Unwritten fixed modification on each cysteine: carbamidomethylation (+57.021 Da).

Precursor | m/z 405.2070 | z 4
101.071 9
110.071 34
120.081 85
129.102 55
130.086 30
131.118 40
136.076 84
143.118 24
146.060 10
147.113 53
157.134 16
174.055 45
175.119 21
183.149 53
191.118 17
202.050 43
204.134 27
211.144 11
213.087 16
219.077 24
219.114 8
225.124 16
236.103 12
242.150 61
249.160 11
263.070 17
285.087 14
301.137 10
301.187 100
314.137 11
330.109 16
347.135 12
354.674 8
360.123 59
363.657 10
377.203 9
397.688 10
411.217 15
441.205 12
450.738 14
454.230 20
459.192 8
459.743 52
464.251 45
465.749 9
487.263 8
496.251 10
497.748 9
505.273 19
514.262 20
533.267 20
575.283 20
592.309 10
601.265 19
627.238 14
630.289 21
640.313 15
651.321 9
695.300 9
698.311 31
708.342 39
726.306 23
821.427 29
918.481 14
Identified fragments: {"y1": 147.11, "y3": 377.20, "y4": 514.26, "y5": 651.32, "y6": 708.34, "y6(2+)": 354.67, "y7": 821.43, "y7(2+)": 411.22, "y8": 918.48, "y8(2+)": 459.74, "y11(2+)": 640.31, "b2": 242.15, "b4": 454.23, "b5": 601.27, "y1-H2O": 129.10, "y1-NH3": 130.09, "y4-H2O": 496.25, "y8-H2O(2+)": 450.74, "b2-NH3": 225.12, "internal PDM[Oxidation]": 360.12, "internal PDM[Oxidation]V": 459.19, "Q immonium": 101.07, "H immonium": 110.07}
Suggested sequence: LQPDM[Oxidation]VPLGHHTEK
Match confidence: very strong, 99%
Alternative assignments: none in contention
Modified residues: oxidation on M5 | Error: +0.5 ppm | Explained intensity: 37% | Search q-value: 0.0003 | Species: Mus musculus | Measured neutral mass: 1616.799 Da | Stretches of unproven order: L1-Q2, T12-E13

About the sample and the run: Sample origin: Mus musculus. Conditions of this sample: material: blood plasma. Proteolytic enzyme: trypsin. These are HCD spectra.